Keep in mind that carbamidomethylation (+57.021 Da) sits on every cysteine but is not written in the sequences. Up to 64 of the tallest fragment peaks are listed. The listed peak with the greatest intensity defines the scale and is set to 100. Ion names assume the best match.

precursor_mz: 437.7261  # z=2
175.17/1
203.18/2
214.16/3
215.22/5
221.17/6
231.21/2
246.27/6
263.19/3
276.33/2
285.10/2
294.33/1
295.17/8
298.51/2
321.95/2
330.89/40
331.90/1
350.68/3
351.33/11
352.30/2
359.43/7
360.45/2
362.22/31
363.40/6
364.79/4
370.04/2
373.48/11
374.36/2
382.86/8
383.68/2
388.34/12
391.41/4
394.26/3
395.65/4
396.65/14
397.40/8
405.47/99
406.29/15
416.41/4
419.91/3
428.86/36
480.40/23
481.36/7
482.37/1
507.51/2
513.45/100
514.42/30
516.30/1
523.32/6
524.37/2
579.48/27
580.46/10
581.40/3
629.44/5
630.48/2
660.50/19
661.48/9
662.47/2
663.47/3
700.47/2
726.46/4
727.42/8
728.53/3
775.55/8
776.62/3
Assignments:
y2 +AR	246.27
y3 +L	359.43
y4 +G	416.41
y5 +P	513.45
y6 +M[Oxidation]	660.50
y6++	330.89
y7 +D	775.55
y7++	388.34
b2 +VD	215.22
b3 +M[Oxidation]	362.22
b5 +PG	516.30
b6 +L	629.44
b7 +A	700.47
parent-H2O++	428.86
y3 isotope	360.45
b3 isotope	363.40
y5 isotope	514.42
b6 isotope	630.48
y6 isotope	661.48
y7 isotope	776.62
Candidate: VDM[Oxidation]PGLAR
Confidence: 99%
Modified residues: oxidation on M3
Molecular formula: C36H63N11O12S
Calculated mass: 873.4378 Da
Error: -0.2 ppm
Matched intensity: 49%
Cleavages seen: 7 of 7
Precursor neutral mass: 873.438 Da
Residues whose order the peaks leave open: none

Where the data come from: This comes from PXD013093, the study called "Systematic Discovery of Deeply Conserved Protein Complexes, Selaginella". The sample was prepared from Selaginella moellendorffii. Sample details: run type: fraction series; material: green tissue; extract: native protein extract, size exclusion chromatography; fraction: SEC fraction 30. Cleavage enzyme: trypsin. Mass spectrometer used: Orbitrap Fusion Lumos. Fragment masses are of low resolution, good to about 0.5 m/z.